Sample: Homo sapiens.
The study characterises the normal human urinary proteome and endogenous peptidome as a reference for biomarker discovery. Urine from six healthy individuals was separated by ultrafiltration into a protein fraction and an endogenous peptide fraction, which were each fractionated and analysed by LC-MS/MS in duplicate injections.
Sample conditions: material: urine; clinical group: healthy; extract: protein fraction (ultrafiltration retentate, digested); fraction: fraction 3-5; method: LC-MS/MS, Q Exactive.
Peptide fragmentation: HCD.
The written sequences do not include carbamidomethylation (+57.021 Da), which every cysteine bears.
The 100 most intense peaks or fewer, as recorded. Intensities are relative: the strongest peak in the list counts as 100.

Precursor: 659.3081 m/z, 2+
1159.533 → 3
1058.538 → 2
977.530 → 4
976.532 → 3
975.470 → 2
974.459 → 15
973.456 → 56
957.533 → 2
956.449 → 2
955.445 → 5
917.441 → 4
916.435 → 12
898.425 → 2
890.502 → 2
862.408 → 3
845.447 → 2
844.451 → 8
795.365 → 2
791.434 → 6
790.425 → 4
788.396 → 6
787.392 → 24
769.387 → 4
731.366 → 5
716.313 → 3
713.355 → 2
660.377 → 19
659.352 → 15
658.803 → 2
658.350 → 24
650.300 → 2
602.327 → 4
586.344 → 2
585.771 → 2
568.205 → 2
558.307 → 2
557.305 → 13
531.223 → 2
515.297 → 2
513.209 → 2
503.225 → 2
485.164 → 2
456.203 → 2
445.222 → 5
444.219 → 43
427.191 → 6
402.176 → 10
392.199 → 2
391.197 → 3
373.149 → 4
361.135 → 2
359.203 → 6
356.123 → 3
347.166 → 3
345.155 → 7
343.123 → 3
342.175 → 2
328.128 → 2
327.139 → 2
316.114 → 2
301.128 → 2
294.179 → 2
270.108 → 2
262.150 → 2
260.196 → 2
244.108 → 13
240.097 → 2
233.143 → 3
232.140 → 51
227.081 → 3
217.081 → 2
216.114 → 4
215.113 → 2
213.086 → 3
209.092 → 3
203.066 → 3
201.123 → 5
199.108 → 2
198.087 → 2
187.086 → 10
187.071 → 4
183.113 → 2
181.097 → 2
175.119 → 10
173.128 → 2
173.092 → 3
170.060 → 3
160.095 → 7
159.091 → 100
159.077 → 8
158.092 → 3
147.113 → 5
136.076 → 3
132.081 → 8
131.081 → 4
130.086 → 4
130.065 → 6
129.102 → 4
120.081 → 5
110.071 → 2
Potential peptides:
1) TGWGEETLPDGR [0.99]
Chemical formula: C56H84N16O21 | Error: +1.5 ppm | Explained intensity: 66% | Bonds covered: 9 of 11 | From protein: Tubulointerstitial nephritis antigen-like (TINAGL1, Q9GZM7) | Protein positions: 405-416 | Species: Homo sapiens | Measured neutral mass: 1316.602 Da | Order not shown by the fragments: T1-G2, E6-T7
Peaks accounted for: 175.119 y1, 232.140 y2, 347.166 y3, 444.219 y4, 557.305 y5, 787.392 y7, 916.435 y8, 973.456 y9, 1159.533 y10, 159.077 b2, 345.155 b3, 402.176 b4, 531.223 b5, 158.092 y1-NH3, 215.113 y2-NH3, 427.191 y4-NH3, 769.387 y7-H2O, 898.425 y8-H2O, 955.445 y9-H2O, 513.209 b5-H2O, 131.081 a2, 503.225 a5, 650.300 prec-H2O^2, 187.071 internal-GE, 213.086 internal-PD, 216.114 internal-GW-CO, 244.108 internal-GW, 270.108 internal-PDG, 301.128 internal-GWG, 316.114 internal-GEE, 373.149 internal-WGE, 159.091 immonium W, 160.095 immonium W iso1, 233.143 y2 iso1, 445.222 y4 iso1, 558.307 y5 iso1, 788.396 y7 iso1, 917.441 y8 iso1, 956.449 y9-H2O iso1, 974.459 y9 iso1, 975.470 y9 iso2